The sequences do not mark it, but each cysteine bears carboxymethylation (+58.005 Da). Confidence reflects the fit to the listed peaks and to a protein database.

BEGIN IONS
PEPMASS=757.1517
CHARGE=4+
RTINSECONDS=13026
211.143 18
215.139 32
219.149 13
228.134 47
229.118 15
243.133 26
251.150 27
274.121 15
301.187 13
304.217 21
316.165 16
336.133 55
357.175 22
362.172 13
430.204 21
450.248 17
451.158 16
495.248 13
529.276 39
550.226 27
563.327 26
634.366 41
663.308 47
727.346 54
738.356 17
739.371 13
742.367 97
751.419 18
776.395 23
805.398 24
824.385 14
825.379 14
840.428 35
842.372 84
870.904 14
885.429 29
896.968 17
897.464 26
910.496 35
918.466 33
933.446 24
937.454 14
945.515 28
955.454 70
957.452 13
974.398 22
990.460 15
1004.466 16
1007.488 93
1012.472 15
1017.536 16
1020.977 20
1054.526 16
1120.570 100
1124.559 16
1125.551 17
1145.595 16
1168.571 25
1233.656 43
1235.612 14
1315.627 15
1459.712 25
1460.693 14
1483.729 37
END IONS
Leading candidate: HIAQLAGNSDLILPVPAFNVIN[+0.9840]GGSHAGNK [98%]
Chemical formula: C134H213N39O41
Share of listed intensity explained: 54%
Precursor neutral mass: 3024.578 Da
Residues the ladder does not order: H1-I2, A3-Q4, G7-D10, P14-V15, P16-A17, G23-K30
Assigned peaks:
mz,ion
727.346,y8+
842.372,y9+
955.454,y10+
1054.526,y11+
1168.571,y12+
1315.627,y13+
1483.729,y15+
742.367,y15++
495.248,y15+++
840.428,y17++
896.968,y18++
251.150,b2+
450.248,b4+
563.327,b5+
634.366,b6+
1007.488,b10+
1120.570,b11+
1233.656,b12+
937.454,y10-H2O+
990.460,b10-NH3+
211.143,int LP
229.118,int DL
316.165,int PAF
430.204,int PAFN
529.276,int PAFNV
897.464,y18++ iso1

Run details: Organisms in this study: Callithrix jacchus and Mus musculus. Sample conditions: health: normal; time: adult; extract: postsynaptic density fraction. Digestion enzyme: trypsin. Acquisition: HCD on Q Exactive HF-X.